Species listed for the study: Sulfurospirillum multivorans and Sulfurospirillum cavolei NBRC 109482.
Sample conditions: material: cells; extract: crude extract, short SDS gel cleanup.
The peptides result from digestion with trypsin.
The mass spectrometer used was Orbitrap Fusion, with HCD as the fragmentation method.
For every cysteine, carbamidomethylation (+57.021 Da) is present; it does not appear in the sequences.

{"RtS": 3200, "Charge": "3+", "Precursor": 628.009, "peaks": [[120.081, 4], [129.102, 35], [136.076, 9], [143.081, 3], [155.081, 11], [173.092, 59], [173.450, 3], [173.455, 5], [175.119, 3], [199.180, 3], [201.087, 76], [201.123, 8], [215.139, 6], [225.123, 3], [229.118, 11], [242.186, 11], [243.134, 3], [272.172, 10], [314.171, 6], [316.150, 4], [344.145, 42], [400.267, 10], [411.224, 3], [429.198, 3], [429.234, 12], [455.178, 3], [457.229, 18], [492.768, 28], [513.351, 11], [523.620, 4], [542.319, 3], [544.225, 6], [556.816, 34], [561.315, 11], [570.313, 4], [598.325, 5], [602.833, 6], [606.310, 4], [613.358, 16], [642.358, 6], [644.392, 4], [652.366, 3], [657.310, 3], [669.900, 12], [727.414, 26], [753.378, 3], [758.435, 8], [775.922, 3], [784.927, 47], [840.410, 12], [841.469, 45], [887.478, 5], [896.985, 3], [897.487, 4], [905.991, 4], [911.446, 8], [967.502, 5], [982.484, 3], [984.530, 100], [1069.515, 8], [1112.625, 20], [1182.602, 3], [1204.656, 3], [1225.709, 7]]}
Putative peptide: AELDDIIKPENMIKPR
Posterior probability: 0.99
Formula: C82H140N22O26S
Matched intensity: 80%
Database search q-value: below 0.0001
Protein: Aspartate ammonia-lyase (aspA2, A0AA86E0R0)
Observed mass: 1881.005 Da
Interpreted peaks: 173.092 a(2), 175.119 y(1), 201.087 b(2), 201.123 LD-28 internal, 215.139 EL-28 internal, 225.123 EL-18 internal, 229.118 LD internal, 242.186 IK internal, 243.134 EL internal, 272.172 y(2), 314.171 b(3), 344.145 LDD internal, 400.267 y(3), 429.198 b(4), 457.229 LDDI internal, 492.768 y(8)(2+), 513.351 y(4), 523.620 y(13)(3+), 544.225 b(5), 556.816 y(9)(2+), 561.315 y(14)(3+), 613.358 y(10)(2+), 644.392 y(5), 657.310 b(6), 669.900 y(11)(2+), 727.414 y(12)(2+), 758.435 y(6), 775.922 y(13)-18(2+), 784.927 y(13)(2+), 841.469 y(14)(2+), 887.478 y(7), 896.985 y(15)-18(2+), 897.487 y(15)-18(2+) M+1, 905.991 y(15)(2+), 967.502 y(8)-17, 984.530 y(8), 1112.625 y(9), 1225.709 y(10)